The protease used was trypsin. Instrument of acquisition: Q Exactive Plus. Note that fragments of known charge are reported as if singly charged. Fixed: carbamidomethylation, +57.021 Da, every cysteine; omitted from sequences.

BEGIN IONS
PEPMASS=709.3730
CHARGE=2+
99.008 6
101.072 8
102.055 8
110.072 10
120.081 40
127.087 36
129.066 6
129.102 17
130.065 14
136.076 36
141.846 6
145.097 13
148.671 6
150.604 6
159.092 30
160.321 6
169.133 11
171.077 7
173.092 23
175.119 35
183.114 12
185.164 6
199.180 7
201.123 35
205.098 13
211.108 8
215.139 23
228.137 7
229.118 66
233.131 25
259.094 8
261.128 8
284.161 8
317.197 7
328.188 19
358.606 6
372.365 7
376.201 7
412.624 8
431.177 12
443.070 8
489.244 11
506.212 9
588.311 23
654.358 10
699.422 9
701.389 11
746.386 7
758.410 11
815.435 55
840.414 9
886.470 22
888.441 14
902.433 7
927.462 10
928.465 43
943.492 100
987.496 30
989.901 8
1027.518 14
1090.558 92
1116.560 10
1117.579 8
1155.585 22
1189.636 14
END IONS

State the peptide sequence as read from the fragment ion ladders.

Neutral precursor mass: 1416.731 Da, from m/z 709.3730 at charge 2+.

From the C-terminus, the y series, with water plus one proton (19.018) as its origin:
y1 175.119: +156.101 = R
y 489.244: +314.125 = a gap consistent with Q + W
y 588.311: +99.067 = V
y 701.389: +113.078 = L/I
y 758.410: +57.021 = G
y 815.435: +57.025 = G
y 886.470: +71.035 = A
y 943.492: +57.022 = G
y 1090.558: +147.066 = F
y 1189.636: +99.078 = V
The gap from the last y ion to the whole peptide (MH+) is 228.10, which corresponds to a gap consistent with D + L/I, or E + V, or M + P, or N + N

b series, read from the N-terminus, beginning at a proton (1.007):
b2 229.118: +228.111 = a gap consistent with D + L/I, or E + V, or M + P
b3 328.188: +99.070 = V

Together the steps give {228.111}VFGAGGLV{314.125}R, with each open stretch written as its mass. Read L as L or I.

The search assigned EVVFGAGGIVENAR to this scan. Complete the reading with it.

Gap 228.111 -> EV (228.111)
Gap 314.125 -> ENA (314.123)
Peptide mass: 1416.736 Da (calculated).

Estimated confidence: 0.99
Ion assignments: y10 (943.492), y11 (1090.558), b2 (229.118), y8 (815.435), imm(F) (120.081), a2 (201.123), y1 (175.119), y5 (588.311), b12-NH3 (1155.585), y9 (886.470), b3 (328.188), y12 (1189.636), FG internal (205.098), y4 (489.244), y6 (701.389), y7 (758.410), GA-CO internal (101.072), b2-H2O (211.108), a1 (102.055), GA internal (129.066)